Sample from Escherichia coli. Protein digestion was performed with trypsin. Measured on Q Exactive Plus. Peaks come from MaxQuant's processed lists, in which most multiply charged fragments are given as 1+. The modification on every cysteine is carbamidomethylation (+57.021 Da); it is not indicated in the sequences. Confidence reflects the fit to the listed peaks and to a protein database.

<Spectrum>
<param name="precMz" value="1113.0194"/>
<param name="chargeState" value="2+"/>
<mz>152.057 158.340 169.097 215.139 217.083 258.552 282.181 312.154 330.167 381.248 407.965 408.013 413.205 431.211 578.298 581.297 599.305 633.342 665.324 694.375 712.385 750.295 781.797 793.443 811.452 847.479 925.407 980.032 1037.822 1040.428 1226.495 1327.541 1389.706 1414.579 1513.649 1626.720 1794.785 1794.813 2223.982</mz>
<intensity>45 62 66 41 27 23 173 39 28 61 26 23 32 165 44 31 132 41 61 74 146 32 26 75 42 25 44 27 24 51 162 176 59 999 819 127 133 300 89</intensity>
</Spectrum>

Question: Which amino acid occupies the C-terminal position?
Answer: Lysine, i.e. K.

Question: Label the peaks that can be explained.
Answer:
- internal-PA, 169.10
- b2, 215.14
- internal-TD, 217.08
- internal-PAI, 282.18
- b3-H2O, 312.15
- b3, 330.17
- internal-PAIV, 381.25
- b4-H2O, 413.21
- b4, 431.21
- y5, 578.30
- b6-H2O, 581.30
- b6, 599.31
- y6, 665.32
- b7-H2O, 694.38
- b7, 712.39
- b8-H2O, 793.44
- b8, 811.45
- y8, 925.41
- y9, 1040.43
- y11, 1226.50
- y12, 1327.54
- y13, 1414.58
- y14, 1513.65
- y15, 1626.72
- y17, 1794.81

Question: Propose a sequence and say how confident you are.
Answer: LTDTPAIVSTDADEMSTQMAK - almost certain

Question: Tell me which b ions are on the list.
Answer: b2, b3, b4, b6, b7 and b8.

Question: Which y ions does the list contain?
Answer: y5, y6, y8, y9, y11, y12, y13, y14, y15 and y17.

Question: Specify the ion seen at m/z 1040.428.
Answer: The ion observed at m/z 1040.428 is y9. It represents the last 9 residues (DEMSTQMAK), charge 1+.

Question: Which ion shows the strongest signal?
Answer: mz=1414.579; ion=y13; description=the last 13 residues (STDADEMSTQMAK), charge 1+